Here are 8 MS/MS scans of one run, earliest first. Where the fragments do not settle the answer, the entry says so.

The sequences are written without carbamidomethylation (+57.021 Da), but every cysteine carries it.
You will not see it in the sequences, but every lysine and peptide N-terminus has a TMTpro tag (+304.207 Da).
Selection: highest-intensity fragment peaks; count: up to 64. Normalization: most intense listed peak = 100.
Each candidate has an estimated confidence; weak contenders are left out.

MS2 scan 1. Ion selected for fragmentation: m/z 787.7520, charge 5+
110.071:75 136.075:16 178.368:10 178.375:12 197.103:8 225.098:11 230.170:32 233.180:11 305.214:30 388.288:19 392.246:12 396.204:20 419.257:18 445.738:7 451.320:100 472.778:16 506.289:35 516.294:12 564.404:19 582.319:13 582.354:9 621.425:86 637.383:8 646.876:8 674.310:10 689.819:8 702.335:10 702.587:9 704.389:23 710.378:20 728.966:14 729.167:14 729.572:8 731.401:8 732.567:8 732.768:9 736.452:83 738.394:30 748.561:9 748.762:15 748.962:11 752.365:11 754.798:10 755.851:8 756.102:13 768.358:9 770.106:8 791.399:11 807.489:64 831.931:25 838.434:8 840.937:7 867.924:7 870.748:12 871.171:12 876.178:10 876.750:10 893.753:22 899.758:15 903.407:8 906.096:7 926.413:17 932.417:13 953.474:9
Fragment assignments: 451.320 -> y_1 +K; 564.404 -> y_2 +L; 621.425 -> y_3 +G; 736.452 -> y_4 +D; 807.489 -> y_5 +A; 472.778 -> y_6^2 +H; 516.294 -> y_7^2 +S; 392.246 -> b_1 +S; 506.289 -> b_2 +N; 731.401 -> b_4 +PQ; 582.354 -> b_5^2 +K; 646.876 -> b_6^2 +E; 704.389 -> b_7^2 +D; 831.931 -> b_10-H3PO4^2; 197.103 -> int. SH-CO; 225.098 -> int. SH; 110.071 -> imm. H; 305.214 -> cleaved tag
Best candidate: SNPQKEDS[+79.9663]ADEHRS[+79.9663]S[+79.9663]EEESHADGLK
Conf.: tentative
Could also be: SNPQKEDSADEHRS[+79.9663]S[+79.9663]EEES[+79.9663]HADGLK (doubtful); SNPQKEDS[+79.9663]ADEHRS[+79.9663]SEEES[+79.9663]HADGLK (doubtful); SNPQKEDS[+79.9663]ADEHRSS[+79.9663]EEES[+79.9663]HADGLK (doubtful)
Localization is not certain.

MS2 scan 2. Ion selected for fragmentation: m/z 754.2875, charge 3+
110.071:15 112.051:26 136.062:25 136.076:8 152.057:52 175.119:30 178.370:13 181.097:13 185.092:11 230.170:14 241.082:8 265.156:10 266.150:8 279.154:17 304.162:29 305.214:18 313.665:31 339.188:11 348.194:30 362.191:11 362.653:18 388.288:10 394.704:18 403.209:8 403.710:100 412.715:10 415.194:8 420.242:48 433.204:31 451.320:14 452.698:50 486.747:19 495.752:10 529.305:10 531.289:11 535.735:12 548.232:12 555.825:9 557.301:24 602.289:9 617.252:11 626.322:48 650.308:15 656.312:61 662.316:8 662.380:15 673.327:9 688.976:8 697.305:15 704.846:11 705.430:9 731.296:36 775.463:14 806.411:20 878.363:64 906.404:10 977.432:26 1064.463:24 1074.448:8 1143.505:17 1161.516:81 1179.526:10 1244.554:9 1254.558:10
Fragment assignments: 175.119 -> y_1 +R; 304.162 -> y_2 +E; 433.204 -> y_3 +E; 548.232 -> y_4 +D; 420.242 -> b_1 +D; 557.301 -> b_2 +H; 279.154 -> b_2^2; 362.653 -> b_3^2 +S[+79.9663]; 415.194 -> y_3-H2O; 617.252 -> y_5-H3PO4; 731.296 -> y_6-H3PO4; 878.363 -> y_7-H3PO4; 977.432 -> y_8-H3PO4; 1064.463 -> y_9-H3PO4; 1161.516 -> y_10-H3PO4; 626.322 -> b_3-H3PO4; 313.665 -> b_3-H3PO4^2; 362.191 -> b_4-H3PO4^2; 452.698 -> b_5-H3PO4^2; 529.305 -> a_2; 185.092 -> int. PS; 110.071 -> imm. H; 305.214 -> cleaved tag
Best candidate: DHS[+79.9663]PT[+79.9663]PSVFNS[+79.9663]DEER
Conf.: confident

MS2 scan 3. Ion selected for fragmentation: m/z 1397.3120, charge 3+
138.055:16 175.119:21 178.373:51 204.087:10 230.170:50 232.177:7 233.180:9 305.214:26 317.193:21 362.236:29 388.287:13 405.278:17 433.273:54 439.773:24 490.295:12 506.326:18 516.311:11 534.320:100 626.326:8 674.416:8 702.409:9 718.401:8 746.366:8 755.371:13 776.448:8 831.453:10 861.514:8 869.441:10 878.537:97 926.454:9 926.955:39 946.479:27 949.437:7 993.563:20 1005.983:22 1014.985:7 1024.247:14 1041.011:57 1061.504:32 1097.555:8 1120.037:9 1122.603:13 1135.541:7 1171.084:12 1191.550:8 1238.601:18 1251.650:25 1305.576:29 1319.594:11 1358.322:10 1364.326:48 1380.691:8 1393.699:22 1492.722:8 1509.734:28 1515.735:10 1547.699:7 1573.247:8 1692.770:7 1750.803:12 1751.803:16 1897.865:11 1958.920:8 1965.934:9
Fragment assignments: 175.119 -> y_1 +R; 317.193 -> y_3 +AA; 878.537 -> y_5 +KE; 439.773 -> y_5^2; 993.563 -> y_6 +D; 1122.603 -> y_7 +E; 1251.650 -> y_8 +E; 626.326 -> y_8^2; 1380.691 -> y_9 +E; 1509.734 -> y_10 +E; 755.371 -> y_10^2; 362.236 -> b_1 +G; 433.273 -> b_2 +A; 534.320 -> b_3 +T; 702.409 -> b_5 +PA; 831.453 -> b_6 +E; 946.479 -> b_7 +D; 1061.504 -> b_8 +D; 1305.576 -> b_10 +ED; 869.441 -> b_11^2 +K; 926.955 -> b_12^2 +D; 1041.011 -> b_14^2 +ID; 1097.555 -> b_15^2 +L; 1171.084 -> b_16^2 +F; 861.514 -> y_5-NH3; 746.366 -> y_10-H2O^2; 1750.803 -> y_13-H3PO4; 1897.865 -> y_14-H3PO4; 949.437 -> y_14-H3PO4^2; 1005.983 -> y_15-H3PO4^2; 1120.037 -> y_17-H3PO4^2; 1393.699 -> y_19-H3PO4^2; 1515.735 -> y_21-H3PO4^2; 1573.247 -> y_22-H3PO4^2; 516.311 -> b_3-H2O; 1958.920 -> b_28-H3PO4^2; 405.278 -> a_2; 506.326 -> a_3; 674.416 -> a_5; 1364.326 -> p-H3PO4^3; 776.448 -> int. DKDI; 305.214 -> cleaved tag; 1751.803 -> y_13-H3PO4 iso1
Best candidate: GATPAEDDEDKDIDLFGS[+79.9663]DEEEEDKEAAR at M+1
Conf.: fairly confident

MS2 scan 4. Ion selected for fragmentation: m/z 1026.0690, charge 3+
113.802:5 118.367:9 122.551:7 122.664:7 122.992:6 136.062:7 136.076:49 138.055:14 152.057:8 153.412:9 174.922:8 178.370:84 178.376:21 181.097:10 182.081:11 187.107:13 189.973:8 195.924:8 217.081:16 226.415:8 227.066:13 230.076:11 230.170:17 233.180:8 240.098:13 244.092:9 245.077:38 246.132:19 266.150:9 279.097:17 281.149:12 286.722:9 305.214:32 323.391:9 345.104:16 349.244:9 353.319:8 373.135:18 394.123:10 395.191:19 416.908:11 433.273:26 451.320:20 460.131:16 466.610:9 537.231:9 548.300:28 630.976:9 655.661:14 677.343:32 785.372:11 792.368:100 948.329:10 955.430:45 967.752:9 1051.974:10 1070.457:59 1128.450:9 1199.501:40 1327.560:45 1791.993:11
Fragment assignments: 182.081 -> y_1 +Y; 281.149 -> y_2 +V; 433.273 -> b_1 +Q; 548.300 -> b_2 +D; 677.343 -> b_3 +E; 792.368 -> b_4 +D; 955.430 -> b_5 +Y; 1070.457 -> b_6 +D; 1199.501 -> b_7 +E; 1327.560 -> b_8 +Q; 345.104 -> int. DDN; 373.135 -> int. DEQ; 394.123 -> int. DYD; 460.131 -> int. DDND; 136.076 -> imm. Y; 305.214 -> cleaved tag
Best candidate: QDEDYDEQVEES[+79.9663]LQDEDDNDVY
Conf.: fairly confident

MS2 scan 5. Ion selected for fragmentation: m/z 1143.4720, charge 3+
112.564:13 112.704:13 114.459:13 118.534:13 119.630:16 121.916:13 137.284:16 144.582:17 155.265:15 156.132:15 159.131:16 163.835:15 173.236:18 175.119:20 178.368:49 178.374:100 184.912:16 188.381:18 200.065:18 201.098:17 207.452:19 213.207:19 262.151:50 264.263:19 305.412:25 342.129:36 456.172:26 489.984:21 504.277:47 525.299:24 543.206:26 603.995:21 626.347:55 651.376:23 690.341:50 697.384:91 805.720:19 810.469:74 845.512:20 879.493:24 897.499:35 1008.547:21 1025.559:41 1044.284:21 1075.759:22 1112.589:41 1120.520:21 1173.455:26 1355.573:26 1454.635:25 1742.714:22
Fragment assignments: 175.119 -> y_1 +R; 262.151 -> y_2 +S; 504.277 -> y_4 +LE; 690.341 -> y_6 +GE; 525.299 -> b_2 +GY; 626.347 -> b_3 +T; 697.384 -> b_4 +A; 810.469 -> b_5 +L; 897.499 -> b_6 +S; 1025.559 -> b_7 +Q; 1112.589 -> b_8 +S; 879.493 -> b_6-H2O; 342.129 -> int. PDE; 456.172 -> int. PDEN
Best candidate: GYTALSQSPDENLVS[+79.9663]LDS[+79.9663]DS[+79.9663]DGELESR
Conf.: leaning

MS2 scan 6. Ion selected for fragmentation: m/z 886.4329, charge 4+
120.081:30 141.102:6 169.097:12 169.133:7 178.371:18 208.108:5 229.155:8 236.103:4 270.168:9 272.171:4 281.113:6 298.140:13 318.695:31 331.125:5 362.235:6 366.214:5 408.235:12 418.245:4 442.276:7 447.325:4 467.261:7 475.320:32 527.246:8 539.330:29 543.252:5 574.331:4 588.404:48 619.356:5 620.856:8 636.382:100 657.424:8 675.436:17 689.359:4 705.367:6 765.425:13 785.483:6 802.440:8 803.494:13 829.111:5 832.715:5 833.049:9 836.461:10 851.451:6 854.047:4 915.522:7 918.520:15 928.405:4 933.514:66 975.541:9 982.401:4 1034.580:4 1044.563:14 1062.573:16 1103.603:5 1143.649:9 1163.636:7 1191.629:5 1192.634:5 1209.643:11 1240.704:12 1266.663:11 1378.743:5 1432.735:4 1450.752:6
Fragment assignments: 229.155 -> y_2 +PL; 442.276 -> y_4 +GR; 539.330 -> y_5 +P; 270.168 -> y_5^2; 636.382 -> y_6 +P; 318.695 -> y_6^2; 765.425 -> y_7 +E; 836.461 -> y_8 +A; 933.514 -> y_9 +P; 467.261 -> y_9^2; 1143.649 -> y_11 +PL; 1240.704 -> y_12 +P; 620.856 -> y_12^2; 362.235 -> b_1 +G; 475.320 -> b_2 +L; 588.404 -> b_3 +L; 675.436 -> b_4 +S; 803.494 -> b_5 +Q; 619.356 -> y_6-NH3; 657.424 -> b_4-H2O; 785.483 -> b_5-H2O; 1044.563 -> b_8-NH3; 1191.629 -> b_9-NH3; 1432.735 -> b_12-NH3; 447.325 -> a_2; 141.102 -> int. PA-CO; 169.097 -> int. PA; 298.140 -> int. PAE; 331.125 -> int. SGGE; 408.235 -> int. PPGR; 527.246 -> int. PVSGGE; 120.081 -> imm. F; 1192.634 -> b_9-NH3 iso1
Best candidate: GLLSQNGSFGPSPVSGGECS[+79.9663]PPLPAEPPGRPL
Conf.: tentative
Could also be: GLLSQNGSFGPS[+79.9663]PVSGGECSPPLPAEPPGRPL (doubtful); GLLSQNGSFGPSPVS[+79.9663]GGECSPPLPAEPPGRPL (doubtful)
Localization is not certain.

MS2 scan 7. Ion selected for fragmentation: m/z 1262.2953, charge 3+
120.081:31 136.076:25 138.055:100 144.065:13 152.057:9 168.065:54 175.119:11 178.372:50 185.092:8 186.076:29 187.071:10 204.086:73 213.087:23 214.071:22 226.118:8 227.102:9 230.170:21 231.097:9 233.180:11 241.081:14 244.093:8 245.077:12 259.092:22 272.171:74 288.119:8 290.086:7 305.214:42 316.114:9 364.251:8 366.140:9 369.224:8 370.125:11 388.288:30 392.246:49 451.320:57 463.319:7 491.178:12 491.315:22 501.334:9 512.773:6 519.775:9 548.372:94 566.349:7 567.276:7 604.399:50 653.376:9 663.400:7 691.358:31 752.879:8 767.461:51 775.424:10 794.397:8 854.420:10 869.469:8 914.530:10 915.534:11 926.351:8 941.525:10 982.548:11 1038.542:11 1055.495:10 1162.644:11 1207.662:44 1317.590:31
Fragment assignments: 451.320 -> y_1 +K; 566.349 -> y_2 +D; 653.376 -> y_3 +S; 869.469 -> y_9^2; 392.246 -> b_1 +S; 691.358 -> b_4 +PSD; 854.420 -> b_5 +Y; 1055.495 -> b_7 +SN; 1317.590 -> b_9 +FD; 982.548 -> y_6-H3PO4; 1207.662 -> y_8-H3PO4; 364.251 -> a_1; 120.081 -> imm. F; 136.076 -> imm. Y; 305.214 -> cleaved tag
Best candidate: SPSDYSNFDPEFLNEKPQLS[+79.9663]FSDK at M+1
Conf.: fairly confident

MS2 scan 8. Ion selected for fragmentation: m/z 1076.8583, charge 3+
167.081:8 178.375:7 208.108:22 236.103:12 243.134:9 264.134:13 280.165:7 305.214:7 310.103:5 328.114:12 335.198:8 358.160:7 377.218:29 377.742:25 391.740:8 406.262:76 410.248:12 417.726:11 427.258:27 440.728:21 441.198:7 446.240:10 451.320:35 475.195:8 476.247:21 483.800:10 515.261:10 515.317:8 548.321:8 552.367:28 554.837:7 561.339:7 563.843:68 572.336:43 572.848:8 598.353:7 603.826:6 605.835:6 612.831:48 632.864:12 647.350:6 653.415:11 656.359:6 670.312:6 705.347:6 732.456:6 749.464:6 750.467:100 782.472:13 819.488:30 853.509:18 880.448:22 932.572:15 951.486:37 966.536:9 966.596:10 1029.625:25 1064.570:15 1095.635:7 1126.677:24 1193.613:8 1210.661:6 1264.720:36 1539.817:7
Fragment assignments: 451.320 -> y_1 +K; 552.367 -> y_2 +T; 653.415 -> y_3 +T; 750.467 -> y_4 +P; 612.831 -> y_8^2; 406.262 -> b_1 +T; 670.312 -> b_3 +PS[+79.9663]; 880.448 -> b_5 +PL; 951.486 -> b_6 +A; 1064.570 -> b_7 +L; 1193.613 -> b_8 +E; 732.456 -> y_4-H2O; 819.488 -> y_5-H3PO4; 410.248 -> y_5-H3PO4^2; 932.572 -> y_6-H3PO4; 1029.625 -> y_7-H3PO4; 515.317 -> y_7-H3PO4^2; 1126.677 -> y_8-H3PO4; 563.843 -> y_8-H3PO4^2; 603.826 -> y_8-H2O^2; 572.336 -> b_3-H3PO4; 782.472 -> b_5-H3PO4; 853.509 -> b_6-H3PO4; 966.596 -> b_7-H3PO4; 1095.635 -> b_8-H3PO4; 1210.661 -> b_9-H3PO4; 1539.817 -> b_12-H3PO4; 243.134 -> int. LE; 358.160 -> int. LED; 475.195 -> int. PS[+79.9663]PL; 305.214 -> cleaved tag
Best candidate: TPS[+79.9663]PLALEDTVELSS[+79.9663]PPLS[+79.9663]PTTK
Conf.: fairly confident

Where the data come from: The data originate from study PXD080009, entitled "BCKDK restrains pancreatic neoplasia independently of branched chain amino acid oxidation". In terms of species, the sample is from Mus musculus. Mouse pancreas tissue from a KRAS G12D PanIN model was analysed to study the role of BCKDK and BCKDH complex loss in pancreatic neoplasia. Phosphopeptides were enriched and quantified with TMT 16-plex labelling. Conditions of this sample: material: pancreas tissue; extract: phosphopeptide enrichment (Fe-NTA). Proteolytic enzyme: trypsin. Acquisition details: instrument Orbitrap Fusion Lumos, fragmentation HCD.